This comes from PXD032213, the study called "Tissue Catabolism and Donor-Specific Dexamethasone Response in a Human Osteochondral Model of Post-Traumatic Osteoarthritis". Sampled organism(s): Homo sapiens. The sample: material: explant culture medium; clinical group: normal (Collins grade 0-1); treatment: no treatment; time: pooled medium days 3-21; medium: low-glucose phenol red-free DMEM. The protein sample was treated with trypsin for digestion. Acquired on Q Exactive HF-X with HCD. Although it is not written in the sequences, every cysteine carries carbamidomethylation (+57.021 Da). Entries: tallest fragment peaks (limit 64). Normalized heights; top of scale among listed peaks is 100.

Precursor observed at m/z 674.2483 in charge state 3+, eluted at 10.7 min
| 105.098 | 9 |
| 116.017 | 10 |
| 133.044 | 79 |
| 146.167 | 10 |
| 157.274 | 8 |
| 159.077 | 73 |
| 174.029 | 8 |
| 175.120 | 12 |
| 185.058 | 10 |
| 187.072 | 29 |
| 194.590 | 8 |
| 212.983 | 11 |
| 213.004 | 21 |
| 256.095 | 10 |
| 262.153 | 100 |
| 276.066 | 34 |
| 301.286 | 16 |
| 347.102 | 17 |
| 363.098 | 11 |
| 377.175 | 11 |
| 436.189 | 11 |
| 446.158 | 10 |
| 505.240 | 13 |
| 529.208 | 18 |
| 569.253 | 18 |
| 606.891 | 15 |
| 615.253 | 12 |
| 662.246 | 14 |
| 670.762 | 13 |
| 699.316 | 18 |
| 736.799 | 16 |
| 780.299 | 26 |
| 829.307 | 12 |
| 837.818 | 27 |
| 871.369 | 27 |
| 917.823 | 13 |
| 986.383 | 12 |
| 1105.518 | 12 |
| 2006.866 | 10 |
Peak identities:
- y1, 175.120
- y2, 262.153
- y3, 377.175
- y4, 505.240
- y6, 699.316
- y8, 871.369
- y8²⁺, 436.189
- y9, 986.383
- y11²⁺, 615.253
- y13²⁺, 736.799
- y14²⁺, 780.299
- y15²⁺, 837.818
- y16²⁺, 917.823
- b2, 187.072
- b3, 347.102
- y12-NH3²⁺, 670.762
- y15-NH3²⁺, 829.307
- a2, 159.077
- internal CD, 276.066
- internal CDS, 363.098
- internal DSDQ, 446.158
- Imm-C(cam), 133.044
Candidates, best first:
1. DACDSDQDQDGDGHQDSR, 99%
PTMs: only the fixed ones; Monoisotopic mass: 2019.7097 Da; Precursor error: +6.6 ppm; Matched intensity: 74%; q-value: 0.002; Protein match: Cartilage oligomeric matrix protein (COMP, P49747); Protein positions: 428-445; Organism: Homo sapiens